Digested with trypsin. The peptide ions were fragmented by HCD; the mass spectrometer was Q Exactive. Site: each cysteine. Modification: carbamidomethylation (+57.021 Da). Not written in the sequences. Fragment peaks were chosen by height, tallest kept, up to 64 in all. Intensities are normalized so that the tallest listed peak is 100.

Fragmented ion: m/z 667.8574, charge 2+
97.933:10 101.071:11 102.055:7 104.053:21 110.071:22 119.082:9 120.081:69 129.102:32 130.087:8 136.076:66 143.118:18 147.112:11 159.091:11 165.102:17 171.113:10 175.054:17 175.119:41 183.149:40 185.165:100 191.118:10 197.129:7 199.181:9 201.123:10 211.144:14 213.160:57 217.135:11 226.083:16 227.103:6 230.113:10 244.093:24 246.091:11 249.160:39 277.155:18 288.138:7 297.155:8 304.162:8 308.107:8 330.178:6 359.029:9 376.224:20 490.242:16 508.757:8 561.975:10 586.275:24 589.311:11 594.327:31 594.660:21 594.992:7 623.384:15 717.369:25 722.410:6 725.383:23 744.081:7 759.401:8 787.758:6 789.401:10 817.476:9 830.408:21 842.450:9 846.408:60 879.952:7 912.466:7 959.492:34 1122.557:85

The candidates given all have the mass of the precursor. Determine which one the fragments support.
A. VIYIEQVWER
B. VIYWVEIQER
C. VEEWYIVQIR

A, namely VIYIEQVWER. How many b and y ions does each candidate match? 10 for A, 6 for B and 1 for C.

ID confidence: high, 99%
Fragment ions: a2+ 185.165; y8+ 1122.557; Imm-Y 136.076; y6+ 846.408; b2+ 213.160; y1+ 175.119; internal-IY-CO 249.160; y7+ 959.492; y5+ 717.369; b3+ 376.224; internal-IY 277.155; y3+ 490.242; y4+ 589.311; Imm-Q 101.071; Imm-W 159.091; y2+ 304.162; Imm-E 102.055